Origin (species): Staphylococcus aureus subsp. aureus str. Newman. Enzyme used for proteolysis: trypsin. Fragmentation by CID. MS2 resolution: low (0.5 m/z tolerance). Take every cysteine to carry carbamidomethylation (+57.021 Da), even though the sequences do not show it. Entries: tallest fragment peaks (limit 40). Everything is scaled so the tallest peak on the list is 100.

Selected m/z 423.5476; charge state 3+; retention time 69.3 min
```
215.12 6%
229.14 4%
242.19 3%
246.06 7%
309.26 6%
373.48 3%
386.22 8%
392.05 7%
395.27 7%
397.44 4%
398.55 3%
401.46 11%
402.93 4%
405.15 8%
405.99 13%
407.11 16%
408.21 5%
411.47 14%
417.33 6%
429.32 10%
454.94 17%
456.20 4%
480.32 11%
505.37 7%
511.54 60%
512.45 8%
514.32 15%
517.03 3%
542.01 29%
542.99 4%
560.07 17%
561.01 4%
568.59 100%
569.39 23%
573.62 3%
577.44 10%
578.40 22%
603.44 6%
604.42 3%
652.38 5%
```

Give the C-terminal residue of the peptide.
K, that is, lysine.

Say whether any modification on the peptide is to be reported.
Negative.

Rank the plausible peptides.
1. LKYPDGDFWK (confident, 99%)

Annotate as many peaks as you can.
- b2, 242.19
- b5²⁺, 309.26
- b7²⁺, 395.27
- b3, 405.15
- y3, 480.32
- y8²⁺, 514.32
- y9²⁺, 578.40
- y5, 652.38